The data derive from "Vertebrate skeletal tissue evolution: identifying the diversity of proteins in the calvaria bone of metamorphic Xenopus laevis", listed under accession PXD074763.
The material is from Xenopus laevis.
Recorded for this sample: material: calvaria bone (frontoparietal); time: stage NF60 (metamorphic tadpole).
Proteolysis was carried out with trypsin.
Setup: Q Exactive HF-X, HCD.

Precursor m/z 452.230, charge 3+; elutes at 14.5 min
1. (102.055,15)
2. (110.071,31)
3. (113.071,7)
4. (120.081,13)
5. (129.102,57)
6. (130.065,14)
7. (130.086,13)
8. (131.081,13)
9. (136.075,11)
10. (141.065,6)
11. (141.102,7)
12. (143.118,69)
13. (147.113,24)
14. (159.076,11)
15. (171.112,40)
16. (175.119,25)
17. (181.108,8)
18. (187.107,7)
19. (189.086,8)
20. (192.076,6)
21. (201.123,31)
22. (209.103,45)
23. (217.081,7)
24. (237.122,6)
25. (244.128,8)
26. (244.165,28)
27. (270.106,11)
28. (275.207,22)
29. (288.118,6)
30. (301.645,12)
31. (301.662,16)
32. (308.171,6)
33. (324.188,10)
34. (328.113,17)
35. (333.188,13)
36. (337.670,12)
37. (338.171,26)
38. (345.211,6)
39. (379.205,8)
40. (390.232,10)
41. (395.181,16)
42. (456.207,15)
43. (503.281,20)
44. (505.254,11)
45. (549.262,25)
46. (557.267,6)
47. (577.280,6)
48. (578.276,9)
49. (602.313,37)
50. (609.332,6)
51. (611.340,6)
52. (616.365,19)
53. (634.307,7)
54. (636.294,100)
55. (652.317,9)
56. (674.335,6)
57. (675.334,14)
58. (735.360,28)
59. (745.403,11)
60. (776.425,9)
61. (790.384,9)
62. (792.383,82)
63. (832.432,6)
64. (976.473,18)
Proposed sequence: AVAHWSTPDDKK [near certain]
Molecular formula: C60H91N17O19; Calculated mass: 1353.6677 Da; Species: Xenopus laevis; Cleavage: one end was not made by the enzyme
Labelled peaks: {"immonium H": 110.07, "y1-H2O": 129.10, "y1-NH3": 130.09, "a2": 143.12, "y1": 147.11, "b2": 171.11, "y3-NH3²⁺": 187.11, "y4-H2O²⁺": 244.13, "y2": 275.21, "y5²⁺": 301.66, "internal-VAH": 308.17, "internal-PDD": 328.11, "b4": 379.21, "y3": 390.23, "internal-AHW": 395.18, "internal-PDDK": 456.21, "y4": 505.25, "y9²⁺": 557.27, "y5": 602.31, "b6-H2O": 634.31, "b6": 652.32, "b7-H2O": 735.36, "y7": 790.38, "y8": 976.47}